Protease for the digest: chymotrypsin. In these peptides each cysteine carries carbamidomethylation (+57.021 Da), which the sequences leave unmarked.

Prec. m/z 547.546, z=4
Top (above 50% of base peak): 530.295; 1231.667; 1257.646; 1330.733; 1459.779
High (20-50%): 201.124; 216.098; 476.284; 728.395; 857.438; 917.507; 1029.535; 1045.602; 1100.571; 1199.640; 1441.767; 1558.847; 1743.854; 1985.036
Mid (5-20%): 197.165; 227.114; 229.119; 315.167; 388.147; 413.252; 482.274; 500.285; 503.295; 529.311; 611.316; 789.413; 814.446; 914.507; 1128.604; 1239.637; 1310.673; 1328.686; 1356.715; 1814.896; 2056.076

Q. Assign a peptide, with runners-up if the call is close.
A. KIGGGSEVEVGEKKDRVTDAL (high)

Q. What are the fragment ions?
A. 201.124 = int(VT) | 229.119 = int(EV) | 315.167 = b7^2 | 413.252 = b5 | 482.274 = b6-H2O | 500.285 = b6 | 611.316 = y17^3 | 728.395 = b8 | 789.413 = y7 | 857.438 = b9 | 917.507 = y8 | 1045.602 = y9 | 1231.667 = y11 | 1330.733 = y12 | 1441.767 = y13-H2O | 1459.779 = y13 | 1558.847 = y14 | 1985.036 = b19 | 2056.076 = b20

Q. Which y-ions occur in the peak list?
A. y7, y8, y9, y11, y12, y13, y14 and y17.

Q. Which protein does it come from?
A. Chaperonin homolog Hsp-60, mitochondrial (hsp-60, P50140), residues 396 to 416; it is shared, with other genes numbering 1.

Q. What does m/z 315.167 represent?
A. That peak, m/z 315.167, is b7^2: the first 7 residues (KIGGGSE), charge 2+.